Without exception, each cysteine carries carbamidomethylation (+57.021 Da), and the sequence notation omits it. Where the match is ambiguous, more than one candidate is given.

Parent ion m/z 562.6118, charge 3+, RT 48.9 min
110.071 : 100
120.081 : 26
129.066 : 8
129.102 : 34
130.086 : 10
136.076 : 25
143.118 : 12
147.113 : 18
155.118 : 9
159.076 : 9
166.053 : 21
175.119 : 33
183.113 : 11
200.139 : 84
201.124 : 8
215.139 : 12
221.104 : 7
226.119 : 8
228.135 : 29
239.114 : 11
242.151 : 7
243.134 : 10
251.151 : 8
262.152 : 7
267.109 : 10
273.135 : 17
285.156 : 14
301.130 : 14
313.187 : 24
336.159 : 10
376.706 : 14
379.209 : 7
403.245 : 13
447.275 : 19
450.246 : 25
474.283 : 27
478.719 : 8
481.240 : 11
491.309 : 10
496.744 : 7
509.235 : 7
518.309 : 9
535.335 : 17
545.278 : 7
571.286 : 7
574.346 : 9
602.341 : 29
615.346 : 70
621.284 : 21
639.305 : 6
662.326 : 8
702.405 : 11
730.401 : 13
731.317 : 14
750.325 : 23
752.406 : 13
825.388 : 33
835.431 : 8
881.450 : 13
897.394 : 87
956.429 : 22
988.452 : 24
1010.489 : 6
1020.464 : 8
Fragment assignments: 147.113 [y1] | 571.286 [y5] | 731.317 [y6] | 956.429 [y8] | 478.719 [y8 2+] | 403.245 [b3] | 474.283 [b4] | 602.341 [b5] | 730.401 [b6] | 129.102 [y1-H2O] | 130.086 [y1-NH3] | 574.346 [a5] | 702.405 [a6] | 120.081 [immonium F] | 136.076 [immonium Y]
Suggested sequence: RFVAQQPQCGFGYK - 99%
Modifications: only the fixed ones; Chemical formula: C76H112N22O20S; Monoisotopic mass: 1684.8144 Da; Precursor error: -0.5 ppm; Intensity explained: 22%; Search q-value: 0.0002; Precursor neutral mass: 1684.814 Da; Specificity: one end was not made by the enzyme; Residues whose order the peaks leave open: R1-V3, P7-Q8, G10-Y13

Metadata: Protease for the digest: trypsin. Instrument: Orbitrap Exploris 480, HCD.